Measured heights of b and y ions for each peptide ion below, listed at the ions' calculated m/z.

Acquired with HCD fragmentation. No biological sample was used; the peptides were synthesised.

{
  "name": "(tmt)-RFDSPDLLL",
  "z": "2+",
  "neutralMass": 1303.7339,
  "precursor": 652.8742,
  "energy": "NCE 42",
  "mz": [132.102, 245.186, 368.203, 386.271, 416.729, 474.243, 530.785, 648.367, 735.399, 947.478, 1060.562],
  "intensity": [2, 3, 5, 2, 2, 100, 6, 7, 1, 18, 2],
  "annotation": ["y1", "y2", "b4++", "b1", "b5++", "b6++", "b7++", "b3", "b4", "b6", "b7"]
}

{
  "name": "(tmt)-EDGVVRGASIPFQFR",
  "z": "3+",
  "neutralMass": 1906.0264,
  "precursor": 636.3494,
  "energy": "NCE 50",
  "mz": [175.119, 322.187, 359.213, 443.253, 450.246, 471.764, 474.240, 507.283, 531.261, 550.799, 597.314, 607.341, 630.330, 655.867, 694.367, 717.404, 729.398, 807.451, 894.483, 965.520, 1022.542, 1100.590],
  "intensity": [82, 18, 26, 8, 14, 5, 78, 9, 100, 63, 14, 12, 83, 5, 55, 5, 26, 7, 9, 3, 18, 5],
  "annotation": ["y1", "y2", "b1", "b6++", "y3", "b7++", "b2", "b8++", "b3", "b9++", "y4", "b10++", "b4", "b11++", "y5", "y13++", "b5", "y6", "y7", "y8", "y9", "b9"]
}

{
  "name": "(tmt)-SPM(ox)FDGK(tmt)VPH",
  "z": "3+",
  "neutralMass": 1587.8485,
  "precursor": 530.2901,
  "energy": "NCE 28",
  "mz": [156.077, 253.130, 317.202, 352.198, 383.742, 441.256, 514.790, 561.290, 619.336, 668.870, 708.359, 766.477, 823.386, 881.504],
  "intensity": [43, 48, 4, 2, 17, 2, 1, 8, 33, 100, 2, 2, 10, 2],
  "annotation": ["y1", "y2", "b1", "y3", "y5++", "y6++", "y7++", "b3", "b7++", "b8++", "b4", "y5", "b5", "y6"]
}

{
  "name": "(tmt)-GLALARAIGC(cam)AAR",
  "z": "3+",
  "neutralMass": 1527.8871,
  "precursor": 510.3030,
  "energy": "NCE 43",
  "mz": [175.119, 246.156, 287.192, 317.193, 400.276, 406.271, 441.790, 471.313, 473.256, 477.224, 498.332, 526.843, 529.798, 534.245, 565.317, 584.397, 606.858, 621.859, 642.376, 647.329, 655.434, 677.895, 718.366],
  "intensity": [95, 9, 19, 12, 43, 17, 10, 100, 4, 9, 7, 28, 4, 68, 9, 58, 40, 5, 17, 32, 19, 9, 48],
  "annotation": ["y1", "y2", "b1", "y3", "b2", "b6++", "b7++", "b3", "y9++", "y4", "b8++", "b9++", "y10++", "y5", "y11++", "b4", "b10++", "y12++", "b11++", "y6", "b5", "b12++", "y7"]
}

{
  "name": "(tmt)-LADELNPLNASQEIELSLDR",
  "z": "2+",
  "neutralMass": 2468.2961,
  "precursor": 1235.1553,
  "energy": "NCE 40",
  "mz": [175.119, 290.146, 343.254, 403.230, 414.291, 490.262, 529.318, 603.346, 658.361, 732.389, 771.445, 845.473, 885.488, 974.515, 982.541, 1095.625, 1102.574, 1189.606, 1209.668, 1260.643, 1280.705, 1367.737, 1374.686, 1487.770, 1584.823, 1624.838, 1698.866, 1811.950, 1940.992],
  "intensity": [44, 4, 42, 4, 22, 11, 100, 25, 73, 11, 36, 18, 72, 7, 10, 10, 5, 14, 8, 15, 6, 3, 15, 6, 48, 2, 15, 10, 10],
  "annotation": ["y1", "y2", "b1", "y3", "b2", "y4", "b3", "y5", "b4", "y6", "b5", "y7", "b6", "y8", "b7", "b8", "y9", "y10", "b9", "y11", "b10", "b11", "y12", "y13", "y14", "b13", "y15", "y16", "y17"]
}

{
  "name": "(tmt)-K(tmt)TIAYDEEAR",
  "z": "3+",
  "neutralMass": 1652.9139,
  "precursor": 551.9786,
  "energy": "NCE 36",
  "mz": [175.119, 246.156, 294.218, 344.742, 375.199, 401.284, 436.802, 504.241, 518.334, 575.847, 619.268, 640.369, 688.476, 704.890, 740.408, 782.332, 853.369, 966.453, 1067.500],
  "intensity": [32, 95, 19, 27, 13, 29, 29, 43, 17, 100, 7, 63, 3, 89, 18, 10, 28, 8, 10],
  "annotation": ["y1", "y2", "b1++", "b2++", "y3", "b3++", "b4++", "y4", "b5++", "b6++", "y5", "b7++", "b2", "b8++", "b9++", "y6", "y7", "y8", "y9"]
}

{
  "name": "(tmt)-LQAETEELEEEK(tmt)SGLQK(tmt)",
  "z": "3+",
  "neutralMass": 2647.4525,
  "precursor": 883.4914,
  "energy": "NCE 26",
  "mz": [343.254, 376.276, 471.313, 504.334, 559.869, 617.418, 624.390, 671.393, 674.440, 688.911, 761.472, 809.974, 874.496, 901.483, 939.017, 944.501, 988.017, 989.541, 1016.528, 1030.525, 1073.070, 1089.581, 1118.730, 1137.099, 1143.609, 1153.610, 1401.695, 1530.737],
  "intensity": [77, 54, 39, 29, 100, 11, 67, 33, 35, 72, 49, 55, 48, 20, 21, 72, 35, 45, 12, 29, 28, 47, 8, 42, 10, 68, 13, 17],
  "annotation": ["b1", "y1", "b2", "y2", "y6++", "y3", "y7++", "b4", "y4", "y8++", "y5", "y10++", "y11++", "b6", "y12++", "b12++", "b13++", "y13++", "b14++", "b7", "b15++", "y15++", "y6", "b16++", "b8", "y16++", "b10", "b11"]
}

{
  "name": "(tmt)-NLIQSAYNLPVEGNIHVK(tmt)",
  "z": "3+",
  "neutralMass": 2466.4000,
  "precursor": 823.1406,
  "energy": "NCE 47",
  "mz": [306.705, 344.213, 376.276, 457.297, 475.344, 570.381, 612.403, 698.440, 725.487, 785.472, 856.509, 896.552, 1019.572, 1025.594, 1133.615],
  "intensity": [10, 62, 69, 100, 52, 77, 26, 36, 3, 28, 23, 2, 5, 1, 6],
  "annotation": ["y3++", "b1", "y1", "b2", "y2", "b3", "y3", "b4", "y4", "b5", "b6", "y6", "b7", "y7", "b8"]
}

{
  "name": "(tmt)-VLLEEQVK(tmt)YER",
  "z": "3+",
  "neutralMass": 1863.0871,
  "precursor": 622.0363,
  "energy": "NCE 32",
  "mz": [175.119, 304.162, 329.239, 412.745, 442.323, 462.279, 467.225, 526.309, 555.407, 590.830, 655.351, 684.449, 699.442, 711.893, 768.435, 780.974, 813.492, 824.483, 845.495, 923.551, 941.551, 1040.619, 1051.610, 1180.652, 1309.695, 1422.779, 1535.863],
  "intensity": [100, 6, 46, 6, 32, 6, 8, 68, 34, 82, 14, 51, 46, 23, 58, 15, 26, 6, 68, 3, 11, 3, 2, 2, 3, 2, 2],
  "annotation": ["y1", "y2", "b1", "y4++", "b2", "y5++", "y3", "y6++", "b3", "y7++", "y8++", "b4", "b8++", "y9++", "y10++", "b9++", "b5", "y4", "b10++", "y5", "b6", "b7", "y6", "y7", "y8", "y9", "y10"]
}

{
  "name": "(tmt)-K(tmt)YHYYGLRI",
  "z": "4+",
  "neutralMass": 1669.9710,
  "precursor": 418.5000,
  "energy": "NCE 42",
  "mz": [132.102, 288.203, 294.218, 311.190, 375.749, 401.287, 444.279, 458.309, 525.810, 587.428, 621.372, 750.491, 784.435],
  "intensity": [2, 14, 100, 2, 100, 7, 76, 67, 5, 17, 45, 5, 9],
  "annotation": ["y1", "y2", "b1++", "y5++", "b2++", "y3", "b3++", "y4", "b4++", "b1", "y5", "b2", "y6"]
}